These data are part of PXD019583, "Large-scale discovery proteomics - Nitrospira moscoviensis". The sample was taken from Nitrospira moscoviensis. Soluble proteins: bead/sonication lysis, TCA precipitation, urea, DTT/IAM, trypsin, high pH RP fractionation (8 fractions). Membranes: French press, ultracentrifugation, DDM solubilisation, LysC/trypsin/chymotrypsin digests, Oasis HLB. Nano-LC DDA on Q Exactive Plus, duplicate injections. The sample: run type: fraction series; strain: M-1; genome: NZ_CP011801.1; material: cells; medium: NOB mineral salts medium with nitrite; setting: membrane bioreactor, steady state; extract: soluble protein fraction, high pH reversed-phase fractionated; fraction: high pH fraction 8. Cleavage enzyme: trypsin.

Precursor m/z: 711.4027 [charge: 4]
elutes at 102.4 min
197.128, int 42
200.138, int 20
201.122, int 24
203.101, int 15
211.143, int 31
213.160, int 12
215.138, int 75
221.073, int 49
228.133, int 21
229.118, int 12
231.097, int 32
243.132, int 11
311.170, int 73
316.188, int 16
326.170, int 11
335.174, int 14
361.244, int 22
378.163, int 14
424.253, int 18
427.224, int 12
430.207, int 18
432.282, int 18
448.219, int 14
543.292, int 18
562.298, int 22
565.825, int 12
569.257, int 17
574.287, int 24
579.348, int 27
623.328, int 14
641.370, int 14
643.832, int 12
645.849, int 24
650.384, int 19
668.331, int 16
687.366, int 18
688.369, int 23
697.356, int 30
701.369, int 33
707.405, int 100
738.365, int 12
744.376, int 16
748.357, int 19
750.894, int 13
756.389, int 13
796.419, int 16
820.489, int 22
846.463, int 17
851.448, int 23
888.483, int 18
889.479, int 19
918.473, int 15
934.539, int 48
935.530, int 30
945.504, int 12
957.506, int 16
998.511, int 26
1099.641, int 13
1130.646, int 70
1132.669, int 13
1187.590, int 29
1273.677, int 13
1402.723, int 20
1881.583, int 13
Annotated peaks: 197.128 b2-18, 215.138 b2, 311.170 internal PVN, 316.188 b3, 326.170 internal PID, 361.244 y3, 378.163 internal TEF, 424.253 internal PVNL, 427.224 b4-18, 432.282 y4, 565.825 y11(2+), 569.257 internal PIDDQ, 574.287 b5-18, 579.348 y5, 650.384 y6, 687.366 b6-18, 701.369 b12(2+), 707.405 y7, 750.894 b13(2+), 820.489 y8, 934.539 y9, 1130.646 y11, 1273.677 b11
Best match: TITEFLKPIDDQVLVPVNLGAFATIK (0.99)
Monoisotopic mass: 2841.5892 Da | Explained intensity: 48% | From protein: Uncharacterized protein (NITMOv2_4428, A0A0K2GIL4) | Organism: Nitrospira moscoviensis | Precursor neutral mass: 2841.582 Da | Residues the ladder does not order: T1-I2, E4-D11, L14-V15, P16-V17, T24-K26